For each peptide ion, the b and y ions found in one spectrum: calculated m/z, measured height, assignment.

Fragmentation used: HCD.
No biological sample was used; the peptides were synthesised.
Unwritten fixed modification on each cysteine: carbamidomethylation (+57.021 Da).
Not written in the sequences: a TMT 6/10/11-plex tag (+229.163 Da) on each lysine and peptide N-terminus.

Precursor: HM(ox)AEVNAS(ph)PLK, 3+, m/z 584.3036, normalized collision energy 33
257.636 17 b2^2+
293.154 29 b3^2+
293.710 54 y3^2+
357.676 100 b4^2+
367.229 16 b1
376.276 78 y1
407.210 31 b5^2+
464.231 43 b6^2+
469.749 1 y6^2+
489.360 53 y2
499.750 10 b7^2+
514.265 9 b2
519.283 2 y7^2+
585.302 11 b3
586.413 86 y3
714.344 33 b4
753.411 3 y4
813.413 21 b5
927.456 18 b6
998.493 3 b7

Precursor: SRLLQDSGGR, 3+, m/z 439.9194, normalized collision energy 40
175.119 100 y1
232.140 11 y2
237.155 26 b2^2+
289.162 16 y3
317.202 7 b1
350.239 7 b4^2+
376.194 88 y4
414.269 12 b5^2+
471.782 38 b6^2+
491.221 32 y5
515.298 11 b7^2+
543.809 6 b8^2+
572.320 6 b9^2+
619.279 23 y6
732.363 18 y7
845.448 12 y8

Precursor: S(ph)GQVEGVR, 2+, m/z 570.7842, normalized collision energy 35
175.119 98 y1
274.187 3 y2
331.209 100 y3
397.169 31 b1
454.190 3 b2
460.251 20 y4
559.320 19 y5
582.249 25 b3
681.317 21 b4
687.378 8 y6
744.400 49 y7
810.360 25 b5
966.450 13 b7

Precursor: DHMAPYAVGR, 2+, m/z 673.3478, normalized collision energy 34
175.119 36 y1
232.140 11 y2
345.197 100 b1
391.197 11 b5^2+
402.246 7 y4
472.729 40 b6^2+
482.256 38 b2
501.253 10 y9^2+
508.247 37 b7^2+
557.781 4 b8^2+
586.292 4 b9^2+
613.297 43 b3
662.362 41 y6
684.334 82 b4
733.399 44 y7
864.440 35 y8
944.450 10 b6
1001.499 90 y9
1015.487 15 b7
1171.577 13 b9

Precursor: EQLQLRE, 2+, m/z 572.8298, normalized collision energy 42
148.060 6 y1
304.162 10 y2
359.213 35 b1
417.246 13 y3
487.271 100 b2
499.303 14 b6^2+
545.304 4 y4
600.355 69 b3
658.388 15 y5
728.414 63 b4
786.447 29 y6
841.498 15 b5

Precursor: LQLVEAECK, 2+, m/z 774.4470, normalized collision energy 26
343.254 95 b1
376.276 25 y1
471.313 59 b2
536.306 59 y2
584.397 57 b3
665.349 29 y3
683.465 94 b4
736.386 83 y4
812.508 78 b5
865.429 100 y5
883.545 36 b6
964.497 74 y6
1012.588 63 b7
1077.581 46 y7
1172.618 21 b8
1205.640 86 y8

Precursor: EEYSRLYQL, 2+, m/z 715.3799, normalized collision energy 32
132.102 3 y1
260.160 21 y2
359.213 48 b1
423.224 9 y3
447.730 61 b5^2+
488.255 47 b2
504.272 18 b6^2+
585.803 36 b7^2+
649.833 100 b8^2+
651.319 35 b3
738.351 14 b4
779.441 9 y6
894.452 3 b5
942.504 27 y7
1071.547 32 y8
1170.599 5 b7